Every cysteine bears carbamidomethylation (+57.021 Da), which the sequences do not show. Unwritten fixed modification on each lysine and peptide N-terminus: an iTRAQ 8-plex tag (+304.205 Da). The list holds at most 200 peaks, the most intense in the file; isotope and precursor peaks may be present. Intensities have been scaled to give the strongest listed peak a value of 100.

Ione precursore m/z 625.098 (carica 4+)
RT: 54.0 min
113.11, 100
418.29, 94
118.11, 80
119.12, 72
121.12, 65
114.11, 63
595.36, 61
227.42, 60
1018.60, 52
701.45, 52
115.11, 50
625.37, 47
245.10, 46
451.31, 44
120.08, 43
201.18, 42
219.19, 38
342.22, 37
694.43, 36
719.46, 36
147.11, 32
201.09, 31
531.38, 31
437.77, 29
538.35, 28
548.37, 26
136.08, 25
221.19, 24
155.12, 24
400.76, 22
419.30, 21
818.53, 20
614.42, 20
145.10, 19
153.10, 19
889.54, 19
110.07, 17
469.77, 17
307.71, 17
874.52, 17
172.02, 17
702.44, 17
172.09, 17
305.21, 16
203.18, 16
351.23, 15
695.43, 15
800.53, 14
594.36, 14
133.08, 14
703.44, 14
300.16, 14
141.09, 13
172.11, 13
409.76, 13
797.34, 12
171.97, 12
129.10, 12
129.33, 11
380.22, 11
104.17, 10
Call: LITSVAEVVNNDPM(+15.99)VGSK [99%]
Mods: oxidation on M14; Formula: C94[13C]14H185N27[15N]2O35S; Intensity explained: 55%; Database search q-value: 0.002; Observed mass: 2496.363 Da
Fragment ions: 451.31 -> y1 +K; 538.35 -> y2 +S; 595.36 -> y3 +G; 694.43 -> y4 +V; 469.77 -> y6^2 +PM(+15.99); 418.29 -> b1 +L; 531.38 -> b2 +I; 719.46 -> b4 +TS; 818.53 -> b5 +V; 1018.60 -> b7 +AE; 874.52 -> y6-CH4SO; 437.77 -> y6-CH4SO^2; 614.42 -> b3-H2O; 701.45 -> b4-H2O; 800.53 -> b5-H2O; 305.21 -> intact tag; 113.11 -> reporter; 114.11 -> reporter; 115.11 -> reporter; 118.11 -> reporter; 119.12 -> reporter; 121.12 -> reporter; 419.30 -> b1 M+1; 695.43 -> y4 M+1

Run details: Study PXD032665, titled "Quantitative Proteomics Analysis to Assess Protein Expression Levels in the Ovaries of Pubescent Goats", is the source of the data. Biological source: Capra hircus. Recorded for this sample: strain: Anhui white goat; material: ovary; itraq mix: prepubertal and pubertal ovaries. Proteolysis: trypsin. Measurements were performed with Q Exactive HF as the instrument.